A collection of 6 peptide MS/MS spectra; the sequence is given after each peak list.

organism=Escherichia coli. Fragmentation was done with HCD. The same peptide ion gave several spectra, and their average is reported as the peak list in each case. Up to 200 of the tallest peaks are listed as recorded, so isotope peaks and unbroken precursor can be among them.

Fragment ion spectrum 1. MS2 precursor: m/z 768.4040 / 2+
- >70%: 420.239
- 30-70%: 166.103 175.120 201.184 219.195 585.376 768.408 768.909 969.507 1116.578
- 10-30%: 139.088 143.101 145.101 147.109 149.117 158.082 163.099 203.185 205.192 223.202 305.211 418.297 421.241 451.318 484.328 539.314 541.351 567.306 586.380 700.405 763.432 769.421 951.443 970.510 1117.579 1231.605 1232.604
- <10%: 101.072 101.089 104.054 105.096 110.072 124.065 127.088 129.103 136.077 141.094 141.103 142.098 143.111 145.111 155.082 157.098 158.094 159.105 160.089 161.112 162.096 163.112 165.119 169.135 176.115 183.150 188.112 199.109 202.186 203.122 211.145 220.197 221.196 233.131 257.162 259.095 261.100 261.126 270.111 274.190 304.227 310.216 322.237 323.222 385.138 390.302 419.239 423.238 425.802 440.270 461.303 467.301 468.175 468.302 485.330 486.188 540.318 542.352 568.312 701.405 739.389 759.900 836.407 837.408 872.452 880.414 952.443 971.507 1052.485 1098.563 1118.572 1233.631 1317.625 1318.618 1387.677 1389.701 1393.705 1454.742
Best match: [iTRAQ8plex]-DFPGDDTPIVR
Assignment confidence: near certain
Elemental formula: C61[13C]7H106N17[15N]O22
Explained intensity: 55%
Backbone bonds with an ion: 8 of 10
Peak identities: 420.239 b1 | 768.408 precursor^2 | 585.376 y5 | 175.120 y1 | 768.909 precursor^2 13C | 969.507 y9 | 1116.578 y10 | 769.421 precursor^2 13C2 | 567.306 b2 | 1117.579 y10 13C | 700.405 y6 | 970.510 y9 13C | 586.380 y5 13C | 539.314 a2 | 305.211 cleaved tag | 951.443 b6 | 421.241 b1 13C | 484.328 y4 | 467.301 y4-17 | 257.162 y2-17 | 701.405 y6 13C | 183.150 internal PI-28 | 952.443 b6 13C | 1052.485 b7 | 1118.572 y10 13C2 | 836.407 b5 | 211.145 internal PI | 872.452 y8 | 270.111 internal PGD | 385.138 internal PGDD | 158.094 y1-17 | 568.312 b2 13C | 971.507 y9 13C2 | 155.082 internal PG | 540.318 a2 13C | 274.190 y2 | 199.109 internal TP | 127.088 internal PG-28 | 837.408 b5 13C | 1098.563 y10-18 | 485.330 y4 13C | 486.188 internal PGDDT | 759.900 precursor-17^2 | 310.216 internal PIV | 468.302 y4-17 13C

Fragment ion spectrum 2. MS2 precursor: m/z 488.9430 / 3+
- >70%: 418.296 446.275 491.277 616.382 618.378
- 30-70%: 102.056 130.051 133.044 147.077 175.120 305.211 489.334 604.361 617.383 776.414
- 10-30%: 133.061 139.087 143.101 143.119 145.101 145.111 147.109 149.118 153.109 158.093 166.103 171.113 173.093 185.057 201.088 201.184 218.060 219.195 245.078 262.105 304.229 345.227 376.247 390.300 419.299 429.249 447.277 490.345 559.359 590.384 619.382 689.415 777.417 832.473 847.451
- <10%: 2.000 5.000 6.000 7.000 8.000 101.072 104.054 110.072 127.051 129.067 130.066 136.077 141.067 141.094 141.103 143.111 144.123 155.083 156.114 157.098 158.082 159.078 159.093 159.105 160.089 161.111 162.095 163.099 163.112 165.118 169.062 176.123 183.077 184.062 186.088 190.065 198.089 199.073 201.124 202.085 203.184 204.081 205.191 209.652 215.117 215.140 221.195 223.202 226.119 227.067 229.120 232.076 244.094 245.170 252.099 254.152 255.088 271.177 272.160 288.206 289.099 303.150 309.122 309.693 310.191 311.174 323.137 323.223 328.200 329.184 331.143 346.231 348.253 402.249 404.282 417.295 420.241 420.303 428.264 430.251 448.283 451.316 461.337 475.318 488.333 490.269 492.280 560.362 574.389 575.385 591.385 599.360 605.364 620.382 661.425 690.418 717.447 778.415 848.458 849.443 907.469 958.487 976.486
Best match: [iTRAQ8plex]-IAEAC[Carbamidomethyl]GITGIR
Assignment confidence: near certain
Elemental formula: C55[13C]7H109N18[15N]O19S
Explained intensity: 48%
Backbone bonds with an ion: 10 of 10
From protein: Pyruvate dehydrogenase [ubiquinone] (poxB, P07003)
Taxon: Escherichia coli
Peak identities: 418.296 b1 | 616.382 y6 | 618.378 b3 | 446.275 y4 | 133.044 Imm-C(cam) | 102.056 Imm-E | 175.120 y1 | 305.211 cleaved tag | 776.414 y7 | 617.383 y6 13C | 345.227 y3 | 689.415 b4 | 619.382 b3 13C | 419.299 b1 13C | 777.417 y7 13C | 447.277 y4 13C | 390.300 a1 | 158.093 y1-17 | 559.359 y5 | 847.451 y8 | 429.249 y4-17 | 590.384 a3 | 271.177 y2-17 | 848.458 y8 13C | 328.200 y3-17 | 272.160 internal GIT | 560.362 y5 13C | 849.443 b5 | 778.415 y7 13C2 | 331.143 internal C[Carbamidomethyl]GI | 690.418 b4 13C | 461.337 a2 | 346.231 y3 13C | 254.152 internal GIT-18 | 288.206 y2 | 620.382 b3 13C2 | 430.251 y4-17 13C | 289.099 internal AC[Carbamidomethyl]G | 448.283 y4 13C2 | 599.360 y6-17 | 329.184 internal GITG | 591.385 a3 13C | 428.264 y4-18 | 420.303 b1 13C2 | 176.123 y1 13C | 976.486 y9 | 661.425 a4 | 958.487 y9-18

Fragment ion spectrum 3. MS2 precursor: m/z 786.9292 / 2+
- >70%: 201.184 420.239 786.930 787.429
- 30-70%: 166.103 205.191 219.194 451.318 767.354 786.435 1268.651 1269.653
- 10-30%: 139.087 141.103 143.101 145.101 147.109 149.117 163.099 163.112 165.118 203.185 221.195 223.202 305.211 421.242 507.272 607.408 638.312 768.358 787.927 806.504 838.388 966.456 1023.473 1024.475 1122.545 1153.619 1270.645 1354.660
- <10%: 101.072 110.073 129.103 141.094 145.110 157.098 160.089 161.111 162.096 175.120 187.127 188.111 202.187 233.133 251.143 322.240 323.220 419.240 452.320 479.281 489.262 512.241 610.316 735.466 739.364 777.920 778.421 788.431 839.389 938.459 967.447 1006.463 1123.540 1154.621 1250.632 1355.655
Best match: [iTRAQ8plex]-DSMEAQGVK[iTRAQ8plex]
Assignment confidence: near certain
Elemental formula: C52[13C]14H113N17[15N]2O22S
Explained intensity: 50%
Backbone bonds with an ion: 8 of 8
From protein: 5-oxoprolinase subunit C (pxpC, P75745)
Taxon: Escherichia coli
Peak identities: 787.429 precursor^2 13C | 786.930 precursor^2 | 420.239 b1 | 451.318 y1 | 767.354 b4 | 787.927 precursor^2 13C2 | 1023.473 b7 | 966.456 b6 | 838.388 b5 | 305.211 cleaved tag | 638.312 b3 | 1122.545 b8 | 507.272 b2 | 607.408 y3 | 768.358 b4 13C | 1153.619 y8 | 421.242 b1 13C | 806.504 y5 | 1024.475 b7 13C | 788.431 precursor^2 13C3 | 610.316 a3 | 489.262 b2-18 | 1154.621 y8 13C | 839.389 b5 13C | 739.364 a4 | 101.072 Imm-Q | 1123.540 b8 13C | 778.421 precursor-18^2 13C | 479.281 a2 | 452.320 y1 13C | 777.920 precursor-18^2 | 967.447 b6 13C | 735.466 y4 | 938.459 a6

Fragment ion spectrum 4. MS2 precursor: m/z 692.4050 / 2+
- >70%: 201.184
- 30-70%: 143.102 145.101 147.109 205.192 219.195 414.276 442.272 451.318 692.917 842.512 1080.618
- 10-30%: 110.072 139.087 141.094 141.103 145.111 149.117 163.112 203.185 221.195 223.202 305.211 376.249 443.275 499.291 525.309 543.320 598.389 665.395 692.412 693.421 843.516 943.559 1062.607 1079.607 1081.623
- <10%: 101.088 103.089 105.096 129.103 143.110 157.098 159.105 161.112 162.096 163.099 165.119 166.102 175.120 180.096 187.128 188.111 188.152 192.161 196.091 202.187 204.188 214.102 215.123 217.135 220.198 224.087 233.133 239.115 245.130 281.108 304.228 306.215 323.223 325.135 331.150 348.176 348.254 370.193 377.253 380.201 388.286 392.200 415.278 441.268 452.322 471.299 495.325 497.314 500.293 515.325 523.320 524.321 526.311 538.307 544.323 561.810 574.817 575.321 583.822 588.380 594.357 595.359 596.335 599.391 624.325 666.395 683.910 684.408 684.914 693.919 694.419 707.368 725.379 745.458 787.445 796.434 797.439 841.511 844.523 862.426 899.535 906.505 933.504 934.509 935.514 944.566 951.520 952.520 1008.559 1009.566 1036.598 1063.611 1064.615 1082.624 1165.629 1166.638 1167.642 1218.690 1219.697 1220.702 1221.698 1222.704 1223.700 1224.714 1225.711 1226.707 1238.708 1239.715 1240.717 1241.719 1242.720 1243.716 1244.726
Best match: [iTRAQ8plex]-AFAAMHK[iTRAQ8plex]
Assignment confidence: very likely
Elemental formula: C49[13C]14H102N16[15N]2O14S
Explained intensity: 14%
Backbone bonds with an ion: 6 of 6
From protein: Aspartate aminotransferase (aspC, P00509)
Taxon: Escherichia coli
Peak identities: 451.318 y1 | 305.211 cleaved tag | 110.072 Imm-H | 692.412 precursor^2 | 376.249 b1 | 665.395 b4 | 523.320 b2 | 594.357 b3 | 588.380 y2 | 796.434 b5 | 452.322 y1 13C | 1008.559 y6 | 666.395 b4 13C | 495.325 a2 | 933.504 b6 | 306.215 cleaved tag 13C | 377.253 b1 13C | 797.439 b5 13C | 595.359 b3 13C | 524.321 b2 13C | 348.254 a1 | 1009.566 y6 13C

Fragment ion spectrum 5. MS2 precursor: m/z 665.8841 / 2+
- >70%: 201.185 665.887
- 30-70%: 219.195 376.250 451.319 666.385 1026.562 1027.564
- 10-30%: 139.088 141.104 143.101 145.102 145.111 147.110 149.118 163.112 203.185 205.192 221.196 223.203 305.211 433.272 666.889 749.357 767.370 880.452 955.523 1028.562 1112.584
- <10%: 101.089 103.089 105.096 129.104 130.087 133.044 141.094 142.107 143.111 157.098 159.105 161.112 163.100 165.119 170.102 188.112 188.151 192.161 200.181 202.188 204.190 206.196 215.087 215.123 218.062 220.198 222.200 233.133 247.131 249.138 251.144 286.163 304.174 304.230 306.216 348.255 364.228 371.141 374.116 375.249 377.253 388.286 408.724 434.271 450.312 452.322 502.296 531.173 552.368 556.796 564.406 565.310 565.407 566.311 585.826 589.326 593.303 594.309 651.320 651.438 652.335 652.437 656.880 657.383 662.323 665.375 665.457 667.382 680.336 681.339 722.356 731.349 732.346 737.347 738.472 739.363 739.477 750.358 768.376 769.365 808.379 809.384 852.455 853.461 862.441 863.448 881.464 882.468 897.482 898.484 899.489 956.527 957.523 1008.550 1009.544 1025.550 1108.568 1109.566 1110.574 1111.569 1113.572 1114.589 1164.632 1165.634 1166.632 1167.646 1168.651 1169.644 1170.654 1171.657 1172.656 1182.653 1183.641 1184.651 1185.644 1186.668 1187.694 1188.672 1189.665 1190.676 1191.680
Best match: [iTRAQ8plex]-AGC[Carbamidomethyl]SSIK[iTRAQ8plex]
Assignment confidence: near certain
Elemental formula: C42[13C]14H99N15[15N]2O17S
Explained intensity: 40%
Backbone bonds with an ion: 6 of 6
From protein: Uracil phosphoribosyltransferase (upp, P0A8F0)
Taxon: Escherichia coli
Peak identities: 665.887 precursor^2 | 666.385 precursor^2 13C | 376.250 b1 | 451.319 y1 | 666.889 precursor^2 13C2 | 305.211 cleaved tag | 433.272 b2 | 767.370 b5 | 955.523 y6 | 749.357 b5-18 | 880.452 b6 | 593.303 b3 | 680.336 b4 | 565.310 a3 | 348.255 a1 | 956.527 y6 13C | 452.322 y1 13C | 651.438 y3 | 738.472 y4 | 377.253 b1 13C | 564.406 y2 | 768.376 b5 13C | 852.455 a6 | 862.441 b6-18 | 881.464 b6 13C | 662.323 b4-18 | 434.271 b2 13C | 750.358 b5-18 13C | 739.363 a5 | 652.335 a4 | 667.382 precursor^2 13C3 | 133.044 Imm-C(cam) | 863.448 b6-18 13C | 657.383 precursor-18^2 13C | 656.880 precursor-18^2 | 882.468 b6 13C2 | 594.309 b3 13C | 853.461 a6 13C | 957.523 y6 13C2 | 739.477 y4 13C | 306.216 cleaved tag 13C | 681.339 b4 13C | 565.407 y2 13C | 652.437 y3 13C | 566.311 a3 13C

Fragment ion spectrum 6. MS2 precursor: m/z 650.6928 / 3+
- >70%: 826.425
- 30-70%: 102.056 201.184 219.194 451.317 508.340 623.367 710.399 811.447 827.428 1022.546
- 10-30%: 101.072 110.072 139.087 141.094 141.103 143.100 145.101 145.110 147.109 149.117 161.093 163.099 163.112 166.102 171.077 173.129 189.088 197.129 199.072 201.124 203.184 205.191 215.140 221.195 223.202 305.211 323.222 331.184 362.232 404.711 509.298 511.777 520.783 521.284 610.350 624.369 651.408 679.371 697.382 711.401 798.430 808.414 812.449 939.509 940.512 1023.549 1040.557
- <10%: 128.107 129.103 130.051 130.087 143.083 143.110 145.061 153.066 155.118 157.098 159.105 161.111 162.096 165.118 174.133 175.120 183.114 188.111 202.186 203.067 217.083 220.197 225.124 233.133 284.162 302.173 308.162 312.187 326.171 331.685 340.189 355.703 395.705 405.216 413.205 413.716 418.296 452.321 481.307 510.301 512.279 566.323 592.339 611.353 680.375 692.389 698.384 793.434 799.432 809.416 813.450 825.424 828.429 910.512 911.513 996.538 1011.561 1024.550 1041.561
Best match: [iTRAQ8plex]-GFTSEITVTSN[Deamidated]GK[iTRAQ8plex]
Assignment confidence: near certain
Elemental formula: C71[13C]14H140N20[15N]2O29
Explained intensity: 60%
Backbone bonds with an ion: 12 of 12
From protein: Phosphocarrier protein HPr (ptsH, P0AA04)
Taxon: Escherichia coli
Peak identities: 826.425 b5 | 508.340 y2 | 451.317 y1 | 623.367 y3 | 710.399 y4 | 1022.546 b7-18 | 811.447 y5 | 827.428 b5 13C | 102.056 Imm-E | 173.129 internal TV-28 | 939.509 b6 | 305.211 cleaved tag | 610.350 b3 | 697.382 b4 | 1023.549 b7-18 13C | 362.232 b1 | 201.124 internal TV | 509.298 b2 | 197.129 internal IT-18 | 679.371 b4-18 | 1040.557 b7 | 812.449 y5 13C | 940.512 b6 13C | 711.401 y4 13C | 798.430 a5 | 808.414 b5-18 | 624.369 y3 13C | 199.072 internal SE-18 | 161.093 internal TS-28 | 189.088 internal TS | 171.077 internal TS-18 | 215.140 internal IT | 1041.561 b7 13C | 828.429 b5 13C2 | 217.083 internal SE | 284.162 internal TVT-18 | 592.339 b3-18 | 481.307 a2 | 910.512 y6 | 698.384 b4 13C | 911.513 a6 | 1024.550 b7-18 13C2 | 183.114 internal TV-18 | 680.375 b4-18 13C | 611.353 b3 13C | 302.173 internal TVT | 692.389 y4-18 | 793.434 y5-18 | 355.703 y4^2 | 452.321 y1 13C | 510.301 b2 13C | 809.416 b5-18 13C | 1011.561 y7 | 799.432 a5 13C | 312.187 y3^2 | 813.450 y5 13C2 | 203.067 internal SN[Deamidated] | 174.133 internal TV-28 13C